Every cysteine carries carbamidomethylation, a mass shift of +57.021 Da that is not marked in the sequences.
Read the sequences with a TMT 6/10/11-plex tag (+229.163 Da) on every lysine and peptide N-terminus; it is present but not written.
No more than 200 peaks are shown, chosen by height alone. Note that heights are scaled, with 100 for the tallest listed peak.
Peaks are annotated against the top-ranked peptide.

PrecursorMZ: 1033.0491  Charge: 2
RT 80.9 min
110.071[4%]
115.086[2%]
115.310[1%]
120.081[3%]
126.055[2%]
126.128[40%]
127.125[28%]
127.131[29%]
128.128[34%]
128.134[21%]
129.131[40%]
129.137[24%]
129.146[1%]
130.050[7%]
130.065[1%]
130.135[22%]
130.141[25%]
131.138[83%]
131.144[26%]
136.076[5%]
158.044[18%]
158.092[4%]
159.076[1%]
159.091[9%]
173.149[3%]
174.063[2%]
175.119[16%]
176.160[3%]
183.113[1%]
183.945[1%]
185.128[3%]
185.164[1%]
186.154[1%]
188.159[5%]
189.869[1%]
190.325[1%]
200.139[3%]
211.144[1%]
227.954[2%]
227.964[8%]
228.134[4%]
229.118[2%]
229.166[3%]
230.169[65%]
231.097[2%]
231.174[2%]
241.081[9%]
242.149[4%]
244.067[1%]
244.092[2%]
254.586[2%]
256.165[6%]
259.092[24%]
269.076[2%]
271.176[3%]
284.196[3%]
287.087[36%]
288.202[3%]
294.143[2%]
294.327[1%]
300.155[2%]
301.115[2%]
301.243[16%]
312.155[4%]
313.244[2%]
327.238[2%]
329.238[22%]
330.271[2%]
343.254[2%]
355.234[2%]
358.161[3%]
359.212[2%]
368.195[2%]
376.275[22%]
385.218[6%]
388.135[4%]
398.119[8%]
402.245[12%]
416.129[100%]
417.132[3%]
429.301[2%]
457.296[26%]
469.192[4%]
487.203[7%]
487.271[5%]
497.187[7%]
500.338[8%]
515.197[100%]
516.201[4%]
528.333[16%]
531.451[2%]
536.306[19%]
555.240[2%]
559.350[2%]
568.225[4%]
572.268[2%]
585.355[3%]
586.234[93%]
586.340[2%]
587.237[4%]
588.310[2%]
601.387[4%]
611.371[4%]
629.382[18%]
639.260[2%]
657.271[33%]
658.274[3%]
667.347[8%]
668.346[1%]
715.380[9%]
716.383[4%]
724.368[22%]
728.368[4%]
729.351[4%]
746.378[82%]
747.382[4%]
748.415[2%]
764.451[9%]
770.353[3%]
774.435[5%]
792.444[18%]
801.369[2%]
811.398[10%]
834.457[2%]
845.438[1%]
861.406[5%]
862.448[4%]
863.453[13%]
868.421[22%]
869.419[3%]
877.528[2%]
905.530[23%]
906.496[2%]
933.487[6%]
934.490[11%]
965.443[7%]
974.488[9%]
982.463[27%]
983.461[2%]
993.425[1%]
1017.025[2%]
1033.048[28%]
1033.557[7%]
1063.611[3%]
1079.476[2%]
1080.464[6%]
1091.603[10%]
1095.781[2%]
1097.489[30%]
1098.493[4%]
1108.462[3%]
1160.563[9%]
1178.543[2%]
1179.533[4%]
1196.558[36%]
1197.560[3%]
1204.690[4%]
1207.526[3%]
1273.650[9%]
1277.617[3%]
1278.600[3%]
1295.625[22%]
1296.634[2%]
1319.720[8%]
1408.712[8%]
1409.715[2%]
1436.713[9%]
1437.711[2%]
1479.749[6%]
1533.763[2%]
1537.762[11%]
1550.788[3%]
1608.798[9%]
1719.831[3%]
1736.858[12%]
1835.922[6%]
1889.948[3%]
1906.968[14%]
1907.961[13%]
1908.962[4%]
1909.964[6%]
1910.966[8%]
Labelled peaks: 175.119 [y1], 288.202 [y2], 402.245 [y3], 588.310 [y5], 746.378 [y7], 861.406 [y8], 974.488 [y9], 1160.563 [y10], 1273.650 [y11], 1436.713 [y12], 1537.762 [y13], 1608.798 [y14], 1736.858 [y15], 329.238 [b1], 457.296 [b2], 528.333 [b3], 629.382 [b4], 792.444 [b5], 905.530 [b6], 1091.603 [b7], 1204.690 [b8], 1319.720 [b9], 158.092 [y1-NH3], 271.176 [y2-NH3], 385.218 [y3-NH3], 728.368 [y7-H2O], 729.351 [y7-NH3], 572.268 [y10-NH3^2], 1719.831 [y15-NH3], 611.371 [b4-H2O], 774.435 [b5-H2O], 301.243 [a1], 429.301 [a2], 500.338 [a3], 601.387 [a4], 764.451 [a5], 877.528 [a6], 1063.611 [a7], 1033.048 [parent^2], 301.115 [internal GEN], 136.076 [imm Y], 159.091 [imm W], 230.169 [intact tag], 126.128 [reporter], 127.125 [reporter], 127.131 [reporter], 128.128 [reporter], 128.134 [reporter], 129.131 [reporter], 129.137 [reporter], 130.135 [reporter], 130.141 [reporter], 131.138 [reporter], 131.144 [reporter], 231.174 [intact tag isotope], 747.382 [y7 isotope], 1033.557 [parent^2 isotope], 1437.711 [y12 isotope]
Hits:
1) VQATYLWIDGTGENIR (99%)
Modifications: only the fixed ones; Elemental formula: C90[13C]4H146N23[15N]O28; Calculated monoisotopic mass: 2064.0843 Da; Explained intensity: 47%; Bond coverage: 13 of 15; Measured neutral mass: 2064.084 Da

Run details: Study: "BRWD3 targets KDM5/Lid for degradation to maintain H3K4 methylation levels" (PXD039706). The sample under study is from Drosophila melanogaster. Sample conditions: material: embryos; time: 18-24 h after egg laying; extract: anti-HA immunoprecipitation; mixed conditions: BRWD3-HA IP and Oregon-R control IP, 3 replicates each. Peptides were produced with trypsin as the protease. Instrument used: Orbitrap Fusion. Fragmentation used: HCD.